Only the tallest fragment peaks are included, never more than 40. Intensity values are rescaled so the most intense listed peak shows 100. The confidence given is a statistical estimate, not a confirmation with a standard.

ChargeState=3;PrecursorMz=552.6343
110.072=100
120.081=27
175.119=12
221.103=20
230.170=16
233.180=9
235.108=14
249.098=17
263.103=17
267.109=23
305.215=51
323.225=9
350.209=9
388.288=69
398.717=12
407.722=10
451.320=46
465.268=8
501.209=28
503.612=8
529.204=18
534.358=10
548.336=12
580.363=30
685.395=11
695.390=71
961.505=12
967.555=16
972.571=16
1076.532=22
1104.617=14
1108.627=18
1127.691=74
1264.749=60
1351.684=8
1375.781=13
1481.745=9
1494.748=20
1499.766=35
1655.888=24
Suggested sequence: FDEHK[TMTpro]DEK[TMTpro]
P(correct): 99%
PTMs: a TMTpro tag on K5 and a TMTpro tag on K8
Elemental formula: C61[13C]14H116N14[15N]4O23
Monoisotopic mass: 1654.8812 Da
Error: -0.1 ppm
Identified fragments: Imm-H = 110.072; Imm-F = 120.081; a2 = 235.108; int(EH-H2O) = 249.098; b2 = 263.103; int(EH) = 267.109; whole tag = 305.215; y1 = 451.320; y6+++ = 465.268; a4 = 501.209; y7+++ = 503.612; b4 = 529.204; int(K[TMTpro]D) = 548.336; y2 = 580.363; int(HK[TMTpro]D) = 685.395; y3 = 695.390; b5 = 961.505; b6 = 1076.532; y4 = 1127.691; y5 = 1264.749; y6-H2O = 1375.781; parent = 1655.888

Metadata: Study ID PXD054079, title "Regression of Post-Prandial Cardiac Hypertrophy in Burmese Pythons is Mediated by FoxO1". The sample is from Python bivittatus. The protease used was trypsin. Mass spectrometer used: Q Exactive HF-X. Where isotope peaks gave a fragment's charge, it was converted to its singly charged m/z.